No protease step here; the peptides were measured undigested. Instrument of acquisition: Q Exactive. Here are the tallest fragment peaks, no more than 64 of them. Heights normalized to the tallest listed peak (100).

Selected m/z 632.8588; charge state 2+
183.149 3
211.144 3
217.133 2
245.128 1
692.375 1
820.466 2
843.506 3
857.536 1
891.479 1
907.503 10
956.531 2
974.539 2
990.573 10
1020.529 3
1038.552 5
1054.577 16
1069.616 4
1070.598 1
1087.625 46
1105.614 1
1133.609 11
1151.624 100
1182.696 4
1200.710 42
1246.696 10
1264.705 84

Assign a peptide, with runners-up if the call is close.
IPFSKRKM[Oxidation]EL
ID confidence: high
Competing matches: nothing close

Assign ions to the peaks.
y5 692.375, y6 820.466, y7 907.503, y8 1054.577, y9 1151.624, b2 211.144, b7 857.536, b9 1133.609, y7-CH4SO 843.506, y8-CH4SO 990.573, y9-CH4SO 1087.625, b9-CH4SO 1069.616, a2 183.149, a9 1105.614, p 1264.705

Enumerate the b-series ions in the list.
b2, b7 and b9.

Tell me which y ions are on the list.
y5, y6, y7, y8 and y9.